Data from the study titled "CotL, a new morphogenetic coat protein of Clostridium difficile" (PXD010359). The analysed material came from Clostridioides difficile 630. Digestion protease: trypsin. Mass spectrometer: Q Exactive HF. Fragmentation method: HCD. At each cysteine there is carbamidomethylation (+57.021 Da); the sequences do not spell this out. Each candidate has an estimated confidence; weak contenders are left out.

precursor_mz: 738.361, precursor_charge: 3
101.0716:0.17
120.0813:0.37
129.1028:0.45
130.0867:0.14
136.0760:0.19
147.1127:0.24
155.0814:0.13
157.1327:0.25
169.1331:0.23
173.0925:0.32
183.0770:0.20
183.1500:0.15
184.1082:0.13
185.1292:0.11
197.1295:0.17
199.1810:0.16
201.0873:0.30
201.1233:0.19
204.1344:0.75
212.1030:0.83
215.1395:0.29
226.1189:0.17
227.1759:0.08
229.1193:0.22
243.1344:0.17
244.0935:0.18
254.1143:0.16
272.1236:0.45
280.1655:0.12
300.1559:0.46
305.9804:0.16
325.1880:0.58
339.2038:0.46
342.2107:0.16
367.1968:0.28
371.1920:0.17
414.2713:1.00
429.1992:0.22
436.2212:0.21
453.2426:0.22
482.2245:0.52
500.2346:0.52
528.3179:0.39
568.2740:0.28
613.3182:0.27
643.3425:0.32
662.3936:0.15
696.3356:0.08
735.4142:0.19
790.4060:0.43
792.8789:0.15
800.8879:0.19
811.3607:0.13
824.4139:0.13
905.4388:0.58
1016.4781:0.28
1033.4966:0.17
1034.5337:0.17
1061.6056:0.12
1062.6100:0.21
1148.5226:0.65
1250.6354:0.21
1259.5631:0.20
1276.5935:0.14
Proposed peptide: EAAIDLPNLQDQDFDNPLGK, 0.99
Elemental formula: C96H149N25O35
Share of listed intensity explained: 75%
Cleavages seen: 15 of 19
Measured neutral mass: 2212.061 Da
Order not fixed by the main ion series: E1-A2, I4-D5, P7-N8, P17-L18
Assignments: 147.1127 -> y1, 204.1344 -> y2, 414.2713 -> y4, 528.3179 -> y5, 643.3425 -> y6, 790.4060 -> y7, 905.4388 -> y8, 1033.4966 -> y9, 1148.5226 -> y10, 1276.5935 -> y11, 800.8879 -> y14++, 201.0873 -> b2, 272.1236 -> b3, 500.2346 -> b5, 613.3182 -> b6, 824.4139 -> b8, 129.1028 -> y1-H2O, 130.0867 -> y1-NH3, 1016.4781 -> y9-NH3, 1259.5631 -> y11-NH3, 183.0770 -> b2-H2O, 254.1143 -> b3-H2O, 367.1968 -> b4-H2O, 482.2245 -> b5-H2O, 173.0925 -> a2, 157.1327 -> int. AI-CO, 184.1082 -> int. PN-CO, 185.1292 -> int. AI, 201.1233 -> int. ID-CO, 212.1030 -> int. PN, 229.1193 -> int. ID, 244.0935 -> int. QD, 300.1559 -> int. AID, 325.1880 -> int. LPN, 371.1920 -> int. AAID, 453.2426 -> int. PNLQ, 568.2740 -> int. PNLQD, 696.3356 -> int. PNLQDQ, 101.0716 -> imm(Q), 120.0813 -> imm(F)